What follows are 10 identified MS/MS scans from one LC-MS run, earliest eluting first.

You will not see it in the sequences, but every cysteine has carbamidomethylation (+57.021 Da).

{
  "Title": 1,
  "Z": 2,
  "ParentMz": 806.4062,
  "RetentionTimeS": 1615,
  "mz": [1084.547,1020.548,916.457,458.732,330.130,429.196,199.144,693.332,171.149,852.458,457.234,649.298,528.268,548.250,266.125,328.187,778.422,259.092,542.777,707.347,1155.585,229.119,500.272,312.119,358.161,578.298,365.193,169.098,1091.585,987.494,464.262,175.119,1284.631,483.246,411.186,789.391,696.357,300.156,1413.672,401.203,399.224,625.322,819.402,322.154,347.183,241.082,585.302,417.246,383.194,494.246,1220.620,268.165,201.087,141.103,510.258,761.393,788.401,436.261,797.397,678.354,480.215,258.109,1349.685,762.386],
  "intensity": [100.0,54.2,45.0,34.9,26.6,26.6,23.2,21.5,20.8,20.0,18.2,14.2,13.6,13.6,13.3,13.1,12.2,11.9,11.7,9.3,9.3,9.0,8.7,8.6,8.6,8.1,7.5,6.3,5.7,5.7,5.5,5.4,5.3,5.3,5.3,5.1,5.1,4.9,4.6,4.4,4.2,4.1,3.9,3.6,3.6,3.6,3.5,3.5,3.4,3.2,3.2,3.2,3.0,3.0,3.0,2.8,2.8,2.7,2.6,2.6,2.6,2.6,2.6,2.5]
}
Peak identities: y10+ = 1084.547, y10-CH4SO+ = 1020.548, y8+ = 916.457, y8++ = 458.732, EEA internal = 330.130, VEEA internal = 429.196, b2+ = 199.144, a2+ = 171.149, y8-CH4SO+ = 852.458, b4+ = 457.234, y5+ = 649.298, b5+ = 528.268, y4+ = 548.250, b3+ = 328.187, EE internal = 259.092, y10++ = 542.777, y11+ = 1155.585, VE internal = 229.119, a5+ = 500.272, EEA-H2O internal = 312.119, VEE internal = 358.161, y11++ = 578.298, AP internal = 169.098, y11-CH4SO+ = 1091.585, y9+ = 987.494, y1+ = 175.119, y12+ = 1284.631, b7+ = 696.357, y13+ = 1413.672, y7-H2O++ = 401.203, b6+ = 625.322, y7+ = 819.402, y2+ = 322.154, EE-H2O internal = 241.082, y5-CH4SO+ = 585.302, y9++ = 494.246, y12-CH4SO+ = 1220.620, PGI internal = 268.165, EA internal = 201.087, AP-CO internal = 141.103, b5-H2O+ = 510.258, PAPGI internal = 436.261, precursor-H2O++ = 797.397, y13-CH4SO+ = 1349.685, y6+ = 762.386
Proposed peptide: VVEEAPAPGITPEM[Oxidation]R
Assignment confidence: 99%
Close rivals: none found

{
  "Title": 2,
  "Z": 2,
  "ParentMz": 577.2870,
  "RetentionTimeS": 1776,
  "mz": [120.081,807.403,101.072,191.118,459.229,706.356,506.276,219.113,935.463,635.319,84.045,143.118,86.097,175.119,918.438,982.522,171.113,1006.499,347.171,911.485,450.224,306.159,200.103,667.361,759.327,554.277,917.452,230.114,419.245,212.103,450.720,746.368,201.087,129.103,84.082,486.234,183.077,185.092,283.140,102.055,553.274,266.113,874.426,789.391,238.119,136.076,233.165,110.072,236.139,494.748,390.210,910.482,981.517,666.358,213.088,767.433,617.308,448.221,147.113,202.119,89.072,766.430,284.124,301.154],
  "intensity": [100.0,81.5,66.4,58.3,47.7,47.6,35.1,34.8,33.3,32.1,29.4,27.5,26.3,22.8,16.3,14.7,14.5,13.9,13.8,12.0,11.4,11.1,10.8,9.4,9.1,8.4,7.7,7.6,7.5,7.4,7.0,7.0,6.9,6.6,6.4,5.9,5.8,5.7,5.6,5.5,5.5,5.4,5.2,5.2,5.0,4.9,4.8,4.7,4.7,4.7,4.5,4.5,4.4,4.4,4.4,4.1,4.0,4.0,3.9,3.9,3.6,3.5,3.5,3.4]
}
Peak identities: immonium F = 120.081, y7+ = 807.403, immonium Q = 101.072, a2+ = 191.118, y8-H2O++ = 459.229, y6+ = 706.356, y4+ = 506.276, b2+ = 219.113, y8+ = 935.463, y5+ = 635.319, immonium E-H2O = 84.045, immonium L/I = 86.097, y1+ = 175.119, y8-NH3+ = 918.438, y9+ = 1006.499, b3+ = 347.171, y2+ = 306.159, AQ internal = 200.103, y8-H2O+ = 917.452, QT internal = 230.114, y3+ = 419.245, QT-H2O internal = 212.103, AE internal = 201.087, AE-H2O internal = 183.077, AQT-H2O internal = 283.140, immonium E = 102.055, y7-H2O+ = 789.391, y9-H2O++ = 494.748, y5-H2O+ = 617.308, b4+ = 448.221, QT-CO internal = 202.119, AQT internal = 301.154
Proposed peptide: FAQTAESLMR
Assignment confidence: 99%
Close rivals: none found

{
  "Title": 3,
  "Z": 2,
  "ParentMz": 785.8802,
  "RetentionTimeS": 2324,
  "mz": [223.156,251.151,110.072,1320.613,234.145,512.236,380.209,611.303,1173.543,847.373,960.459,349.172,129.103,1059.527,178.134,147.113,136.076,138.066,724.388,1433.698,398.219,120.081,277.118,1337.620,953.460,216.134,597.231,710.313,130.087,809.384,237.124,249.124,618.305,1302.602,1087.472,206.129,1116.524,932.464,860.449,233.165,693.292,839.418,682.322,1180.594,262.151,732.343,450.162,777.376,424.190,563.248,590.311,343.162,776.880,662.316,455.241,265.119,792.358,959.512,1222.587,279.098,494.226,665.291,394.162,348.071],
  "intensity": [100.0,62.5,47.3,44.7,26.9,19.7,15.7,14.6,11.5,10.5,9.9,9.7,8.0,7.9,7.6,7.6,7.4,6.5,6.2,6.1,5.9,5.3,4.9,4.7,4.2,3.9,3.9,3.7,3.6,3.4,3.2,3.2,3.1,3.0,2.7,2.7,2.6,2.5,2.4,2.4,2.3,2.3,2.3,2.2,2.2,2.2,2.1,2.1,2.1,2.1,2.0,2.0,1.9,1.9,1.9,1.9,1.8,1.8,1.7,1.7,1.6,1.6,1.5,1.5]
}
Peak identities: a2+ = 223.156, b2+ = 251.151, immonium H = 110.072, y11+ = 1320.613, y2+ = 234.145, y4+ = 512.236, b3-H2O+ = 380.209, y5+ = 611.303, y10+ = 1173.543, b7+ = 847.373, b8+ = 960.459, y3+ = 349.172, y1-H2O+ = 129.103, b9+ = 1059.527, y1+ = 147.113, immonium Y = 136.076, y6+ = 724.388, y12+ = 1433.698, b3+ = 398.219, immonium F = 120.081, b11+ = 1337.620, y8+ = 953.460, y2-H2O+ = 216.134, y1-NH3+ = 130.087, b5+ = 618.305, y11-H2O+ = 1302.602, y9+ = 1116.524, a8+ = 932.464, y7+ = 839.418, b6+ = 732.343, GYND internal = 450.162, precursor-H2O++ isotope = 777.376, b7++ = 424.190, a5+ = 590.311, NDI internal = 343.162, precursor-H2O++ = 776.880, b4+ = 455.241, b10+ = 1222.587, YD internal = 279.098, y4-H2O+ = 494.226
Proposed peptide: HIFGYNDIVYDSK
Assignment confidence: 99%
Close rivals: none found

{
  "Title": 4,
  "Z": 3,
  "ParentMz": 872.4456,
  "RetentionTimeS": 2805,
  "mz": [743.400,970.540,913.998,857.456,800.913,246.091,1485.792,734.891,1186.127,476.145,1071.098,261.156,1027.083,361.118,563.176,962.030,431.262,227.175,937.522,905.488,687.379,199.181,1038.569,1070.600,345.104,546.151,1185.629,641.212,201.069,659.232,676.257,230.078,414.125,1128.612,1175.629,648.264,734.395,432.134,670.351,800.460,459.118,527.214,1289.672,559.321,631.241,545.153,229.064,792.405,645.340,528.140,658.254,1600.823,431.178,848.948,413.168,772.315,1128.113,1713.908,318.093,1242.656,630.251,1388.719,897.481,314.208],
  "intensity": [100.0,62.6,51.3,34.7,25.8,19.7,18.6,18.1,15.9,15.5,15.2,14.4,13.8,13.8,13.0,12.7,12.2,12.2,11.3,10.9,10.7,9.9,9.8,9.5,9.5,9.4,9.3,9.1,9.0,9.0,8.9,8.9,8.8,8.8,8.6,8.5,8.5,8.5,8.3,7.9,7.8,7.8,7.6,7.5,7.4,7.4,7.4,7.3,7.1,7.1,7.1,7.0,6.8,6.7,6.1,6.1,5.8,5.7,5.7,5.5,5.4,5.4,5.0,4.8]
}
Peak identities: y13++ = 743.400, y17++ = 970.540, y16++ = 913.998, y15++ = 857.456, y14++ = 800.913, b2+ = 246.091, y13+ = 1485.792, y13-NH3++ = 734.891, y21++ isotope = 1186.127, b4+ = 476.145, y19++ isotope = 1071.098, y2+ = 261.156, y18++ = 1027.083, b3+ = 361.118, b5+ = 563.176, y17-NH3++ = 962.030, y4+ = 431.262, II internal = 227.175, y8+ = 937.522, y16-NH3++ = 905.488, y6+ = 687.379, II-CO internal = 199.181, y9+ = 1038.569, y19++ = 1070.600, NDD internal = 345.104, b5-NH3+ = 546.151, y21++ = 1185.629, b6-NH3+ = 659.232, b6+ = 676.257, ND internal = 230.078, y20++ isotope = 1128.612, y10+ = 1175.629, a6+ = 648.264, y13-H2O++ = 734.395, NDDS internal = 432.134, y6-NH3+ = 670.351, y7+ = 800.460, b4-NH3+ = 459.118, y11+ = 1289.672, y5+ = 559.321, b2-NH3+ = 229.064, y14-NH3++ = 792.405, y11++ = 645.340, b6-H2O+ = 658.254, y14+ = 1600.823, DDSI internal = 431.178, y15-NH3++ = 848.948, b7-NH3+ = 772.315, y20++ = 1128.113, y15+ = 1713.908, DDS internal = 318.093, y22++ = 1242.656, SII internal = 314.208
Proposed peptide: MNDDSIIILDPVNHTHIQQGLNK
Assignment confidence: 99%
Close rivals: none found

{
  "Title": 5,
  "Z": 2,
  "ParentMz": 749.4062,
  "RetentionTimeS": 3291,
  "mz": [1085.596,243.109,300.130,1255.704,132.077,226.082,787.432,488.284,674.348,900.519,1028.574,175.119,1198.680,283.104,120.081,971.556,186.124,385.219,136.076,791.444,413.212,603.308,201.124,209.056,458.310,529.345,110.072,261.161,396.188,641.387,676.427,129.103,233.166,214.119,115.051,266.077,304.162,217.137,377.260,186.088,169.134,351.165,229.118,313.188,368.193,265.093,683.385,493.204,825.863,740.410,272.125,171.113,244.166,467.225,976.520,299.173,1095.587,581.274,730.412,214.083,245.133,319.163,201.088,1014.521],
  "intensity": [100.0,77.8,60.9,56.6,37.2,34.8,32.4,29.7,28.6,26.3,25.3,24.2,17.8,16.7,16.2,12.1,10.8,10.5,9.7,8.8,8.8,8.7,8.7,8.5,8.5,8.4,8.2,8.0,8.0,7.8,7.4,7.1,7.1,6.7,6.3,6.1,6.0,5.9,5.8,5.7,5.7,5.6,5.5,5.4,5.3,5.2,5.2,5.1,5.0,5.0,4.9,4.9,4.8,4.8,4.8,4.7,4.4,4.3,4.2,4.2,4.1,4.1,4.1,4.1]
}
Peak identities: y11+ = 1085.596, b2+ = 243.109, b3+ = 300.130, y13+ = 1255.704, b2-NH3+ = 226.082, y7+ = 787.432, y4+ = 488.284, y6+ = 674.348, y8+ = 900.519, y10+ = 1028.574, y1+ = 175.119, y12+ = 1198.680, b3-NH3+ = 283.104, y9+ = 971.556, a4+ = 385.219, b4+ = 413.212, y5+ = 603.308, b4-NH3+ = 396.188, GG internal = 115.051, y2+ = 304.162, QG internal = 186.088, y14-H2O++ = 683.385, QGL internal = 299.173, b7-NH3+ = 581.274
Proposed peptide: NQGLGGALLADAIER
Assignment confidence: 99%
Close rivals: none found
Another precursor seems to contribute: LGMASTGHAGGIHNWCIAGQGQDFAGLLR (4+), giving b2+ = 171.113, y4+ = 458.310, y5+ = 529.345, y7+ = 791.444, y9+ = 976.520

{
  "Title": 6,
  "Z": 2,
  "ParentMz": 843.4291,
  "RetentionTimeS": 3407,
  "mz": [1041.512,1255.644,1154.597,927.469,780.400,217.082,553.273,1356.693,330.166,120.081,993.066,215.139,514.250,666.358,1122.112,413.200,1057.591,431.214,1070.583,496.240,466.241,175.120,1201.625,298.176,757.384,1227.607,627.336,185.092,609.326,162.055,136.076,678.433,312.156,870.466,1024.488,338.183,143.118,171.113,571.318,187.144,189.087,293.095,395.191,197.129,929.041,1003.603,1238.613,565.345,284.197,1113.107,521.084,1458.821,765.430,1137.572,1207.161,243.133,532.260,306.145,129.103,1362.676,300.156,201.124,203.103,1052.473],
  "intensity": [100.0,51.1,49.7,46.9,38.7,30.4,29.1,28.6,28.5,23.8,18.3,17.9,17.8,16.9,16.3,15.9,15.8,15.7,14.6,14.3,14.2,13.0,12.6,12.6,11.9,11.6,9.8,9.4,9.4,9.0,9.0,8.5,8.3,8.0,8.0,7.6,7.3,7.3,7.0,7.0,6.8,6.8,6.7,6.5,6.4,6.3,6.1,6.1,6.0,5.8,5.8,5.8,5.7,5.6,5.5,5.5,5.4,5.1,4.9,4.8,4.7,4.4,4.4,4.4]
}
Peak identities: y9+ = 1041.512, y11+ = 1255.644, y10+ = 1154.597, y8+ = 927.469, y7+ = 780.400, b2+ = 217.082, y5+ = 553.273, y12+ = 1356.693, b3+ = 330.166, immonium F = 120.081, LT internal = 215.139, b5-H2O+ = 514.250, y6+ = 666.358, b4-H2O+ = 413.200, b4+ = 431.214, y4+ = 466.241, y1+ = 175.120, b6-H2O+ = 627.336, TT-H2O internal = 185.092, immonium Y = 136.076, b3-H2O+ = 312.156, y9-NH3+ = 1024.488, y2+ = 338.183, LT-CO internal = 187.144, a2+ = 189.087, LT-H2O internal = 197.129, y11-NH3+ = 1238.613, y10-NH3+ = 1137.572, b5+ = 532.260, LS internal = 201.124, TT internal = 203.103
Proposed peptide: TDLTTLNFNLSGAYR
Assignment confidence: 99%
Close rivals: none found
Another precursor seems to contribute: LGIEEGATLLAGGPDKPIDLPAHLK (3+), giving b2+ = 171.113, b3+ = 284.197, y5+ = 565.345, y6+ = 678.433, y9+ = 1003.603

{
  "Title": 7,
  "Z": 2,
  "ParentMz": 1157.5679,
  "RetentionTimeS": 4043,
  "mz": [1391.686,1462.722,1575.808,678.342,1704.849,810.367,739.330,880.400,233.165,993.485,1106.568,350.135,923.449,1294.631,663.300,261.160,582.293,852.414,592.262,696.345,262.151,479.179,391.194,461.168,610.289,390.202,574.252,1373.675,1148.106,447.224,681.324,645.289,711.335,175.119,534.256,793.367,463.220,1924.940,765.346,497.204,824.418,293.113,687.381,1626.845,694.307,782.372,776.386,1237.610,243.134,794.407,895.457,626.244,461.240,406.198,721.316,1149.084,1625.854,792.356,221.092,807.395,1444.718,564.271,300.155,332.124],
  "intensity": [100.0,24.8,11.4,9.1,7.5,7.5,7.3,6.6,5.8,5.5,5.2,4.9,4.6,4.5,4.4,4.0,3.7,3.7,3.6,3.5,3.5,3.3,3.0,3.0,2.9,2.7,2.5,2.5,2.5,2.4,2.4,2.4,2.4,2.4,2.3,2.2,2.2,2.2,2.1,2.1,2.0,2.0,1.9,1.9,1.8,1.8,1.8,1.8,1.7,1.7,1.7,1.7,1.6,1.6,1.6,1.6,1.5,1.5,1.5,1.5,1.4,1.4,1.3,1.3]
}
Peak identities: y13+ = 1391.686, y14+ = 1462.722, y15+ = 1575.808, y6+ = 678.342, y16+ = 1704.849, b6+ = 739.330, y8+ = 880.400, a2+ = 233.165, y9+ = 993.485, y10+ = 1106.568, EGY internal = 350.135, b8+ = 923.449, y12+ = 1294.631, b2+ = 261.160, a5+ = 582.293, b7+ = 852.414, y13++ = 696.345, y2+ = 262.151, EGYE internal = 479.179, y3+ = 391.194, b5+ = 610.289, b3+ = 390.202, y13-H2O+ = 1373.675, b4+ = 447.224, a6+ = 711.335, y1+ = 175.119, y7+ = 793.367, IEGY internal = 463.220, y18+ = 1924.940, a7+ = 824.418, YE internal = 293.113, y11+ = 1237.610, IE internal = 243.134, a8+ = 895.457, YEL internal = 406.198, b6-H2O+ = 721.316, GY internal = 221.092, y14-H2O+ = 1444.718, IEG internal = 300.155, EGY-H2O internal = 332.124
Proposed peptide: FIEGYELAPGMLLSDSTVESR
Assignment confidence: 99%
Close rivals: none found

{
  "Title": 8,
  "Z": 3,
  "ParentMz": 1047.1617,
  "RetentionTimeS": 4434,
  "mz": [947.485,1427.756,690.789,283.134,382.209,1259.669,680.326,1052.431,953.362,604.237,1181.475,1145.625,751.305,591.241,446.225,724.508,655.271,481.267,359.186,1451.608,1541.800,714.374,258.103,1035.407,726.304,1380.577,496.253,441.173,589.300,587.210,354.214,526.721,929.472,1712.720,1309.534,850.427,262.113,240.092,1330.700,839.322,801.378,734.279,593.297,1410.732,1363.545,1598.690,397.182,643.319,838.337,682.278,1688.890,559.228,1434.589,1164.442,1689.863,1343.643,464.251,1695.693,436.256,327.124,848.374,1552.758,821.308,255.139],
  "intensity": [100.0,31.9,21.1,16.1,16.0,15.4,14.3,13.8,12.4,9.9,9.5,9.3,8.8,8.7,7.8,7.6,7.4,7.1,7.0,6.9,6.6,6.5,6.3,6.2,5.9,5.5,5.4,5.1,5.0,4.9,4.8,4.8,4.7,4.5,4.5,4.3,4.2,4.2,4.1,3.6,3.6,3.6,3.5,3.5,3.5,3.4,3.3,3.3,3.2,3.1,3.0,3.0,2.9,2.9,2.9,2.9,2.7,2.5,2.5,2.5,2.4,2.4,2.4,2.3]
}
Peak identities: y9+ = 947.485, y14+ = 1427.756, PANV internal = 382.209, y12+ = 1259.669, y6+ = 680.326, b9+ = 1052.431, b8+ = 953.362, b5+ = 604.237, b10+ = 1181.475, y11+ = 1145.625, b6+ = 751.305, y4+ = 446.225, b13+ = 1451.608, y15+ = 1541.800, y14++ = 714.374, b9-NH3+ = 1035.407, b12+ = 1380.577, b4+ = 441.173, PGISFS internal = 589.300, b5-NH3+ = 587.210, y9-H2O+ = 929.472, b15+ = 1712.720, b11+ = 1309.534, y8+ = 850.427, y13+ = 1330.700, b6-NH3+ = 734.279, y5+ = 593.297, y14-NH3+ = 1410.732, b12-NH3+ = 1363.545, b14+ = 1598.690, NPAN internal = 397.182, b7+ = 838.337, b13-NH3+ = 1434.589, b10-NH3+ = 1164.442, b15-NH3+ = 1695.693, PDN internal = 327.124, b7-NH3+ = 821.308
Proposed peptide: NPDNYFSDVEQAAFNPANVVPGISFSPDK
Assignment confidence: 99%
Close rivals: none found

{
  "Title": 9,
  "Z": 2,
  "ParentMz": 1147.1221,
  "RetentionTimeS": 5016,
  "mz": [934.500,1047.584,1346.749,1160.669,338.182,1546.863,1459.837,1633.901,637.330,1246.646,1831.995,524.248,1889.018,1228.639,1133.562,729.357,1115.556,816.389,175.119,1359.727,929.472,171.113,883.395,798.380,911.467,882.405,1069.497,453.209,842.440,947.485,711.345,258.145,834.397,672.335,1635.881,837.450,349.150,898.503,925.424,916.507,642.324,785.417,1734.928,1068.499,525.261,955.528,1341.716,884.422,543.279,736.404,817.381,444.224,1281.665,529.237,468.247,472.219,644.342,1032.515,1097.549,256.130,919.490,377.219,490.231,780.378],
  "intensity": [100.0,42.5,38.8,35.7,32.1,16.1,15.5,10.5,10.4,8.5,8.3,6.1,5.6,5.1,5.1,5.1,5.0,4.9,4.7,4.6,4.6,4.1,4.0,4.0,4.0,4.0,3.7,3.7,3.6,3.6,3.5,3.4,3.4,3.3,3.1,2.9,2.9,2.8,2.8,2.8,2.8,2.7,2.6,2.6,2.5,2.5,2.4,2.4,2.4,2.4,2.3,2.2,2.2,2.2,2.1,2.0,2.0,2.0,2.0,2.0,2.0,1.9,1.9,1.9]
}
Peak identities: y8+ = 934.500, y9+ = 1047.584, y11+ = 1346.749, y10+ = 1160.669, y2+ = 338.182, y13+ = 1546.863, y12+ = 1459.837, y14+ = 1633.901, y5+ = 637.330, b12+ = 1246.646, y16+ = 1831.995, y4+ = 524.248, y17+ = 1889.018, b12-H2O+ = 1228.639, b11+ = 1133.562, b8-H2O+ = 729.357, b11-H2O+ = 1115.556, b9-H2O+ = 816.389, y1+ = 175.119, b13+ = 1359.727, b10-H2O+ = 929.472, b2+ = 171.113, y3+ = 453.209, b10+ = 947.485, b3+ = 258.145, b9+ = 834.397, PTSSLW internal = 672.335, y7+ = 837.450, GSFG internal = 349.150, y16++ = 916.507, b7-H2O+ = 642.324, y15+ = 1734.928, b13-H2O+ = 1341.716, y6+ = 736.404, b9-H2O+ isotope = 817.381, b5-H2O+ = 444.224, GPT internal = 256.130, a10+ = 919.490
Proposed peptide: IGSFGPTSSLWLLPTVLADYR
Assignment confidence: 99%
Close rivals: none found

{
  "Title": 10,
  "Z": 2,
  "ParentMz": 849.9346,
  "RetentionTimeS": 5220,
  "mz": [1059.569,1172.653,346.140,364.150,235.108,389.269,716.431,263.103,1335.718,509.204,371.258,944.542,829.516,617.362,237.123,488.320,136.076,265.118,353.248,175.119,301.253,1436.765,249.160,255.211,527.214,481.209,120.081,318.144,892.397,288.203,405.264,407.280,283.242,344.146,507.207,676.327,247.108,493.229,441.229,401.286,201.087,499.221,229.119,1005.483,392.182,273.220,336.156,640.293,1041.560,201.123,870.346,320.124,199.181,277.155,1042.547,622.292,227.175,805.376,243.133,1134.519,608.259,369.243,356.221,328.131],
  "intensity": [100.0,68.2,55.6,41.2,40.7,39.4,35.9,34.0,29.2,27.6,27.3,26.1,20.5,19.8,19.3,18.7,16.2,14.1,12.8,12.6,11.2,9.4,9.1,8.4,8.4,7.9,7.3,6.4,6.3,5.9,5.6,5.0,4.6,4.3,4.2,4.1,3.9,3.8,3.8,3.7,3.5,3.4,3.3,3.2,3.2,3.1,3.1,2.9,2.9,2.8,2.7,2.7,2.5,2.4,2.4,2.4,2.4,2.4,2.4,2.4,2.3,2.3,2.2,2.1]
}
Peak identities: y9+ = 1059.569, y10+ = 1172.653, b3-H2O+ = 346.140, b3+ = 364.150, a2+ = 235.108, y6+ = 716.431, b2+ = 263.103, y11+ = 1335.718, b4-H2O+ = 509.204, y8+ = 944.542, y7+ = 829.516, y5+ = 617.362, TY-CO internal = 237.123, y4+ = 488.320, immonium Y = 136.076, TY internal = 265.118, y1+ = 175.119, y12+ = 1436.765, YI-CO internal = 249.160, b4+ = 527.214, immonium F = 120.081, y2+ = 288.203, IDD internal = 344.146, YIDD internal = 507.207, TY-H2O internal = 247.108, TYID internal = 493.229, y3+ = 401.286, a4+ = 499.221, ID internal = 229.119, YID internal = 392.182, a3+ = 336.156, b5+ = 640.293, y9-H2O+ = 1041.560, SI internal = 201.123, b7+ = 870.346, II-CO internal = 199.181, YI internal = 277.155, y9-NH3+ = 1042.547, b5-H2O+ = 622.292, II internal = 227.175
Proposed peptide: DFTYIDDIVESIIR
Assignment confidence: 99%
Close rivals: none found

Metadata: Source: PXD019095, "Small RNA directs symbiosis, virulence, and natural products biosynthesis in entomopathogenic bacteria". The sample was prepared from Photorhabdus laumondii. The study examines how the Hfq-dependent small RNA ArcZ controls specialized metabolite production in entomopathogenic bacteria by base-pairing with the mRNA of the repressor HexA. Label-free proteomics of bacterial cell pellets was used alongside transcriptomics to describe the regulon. Cell pellets lysed in deoxycholate buffer, reduced with TCEP, alkylated with chloroacetamide, trypsin digested, desalted on C18 spin columns; nanoLC C18 30 min gradient on Q Exactive Plus, label-free quantification. The protease here was trypsin.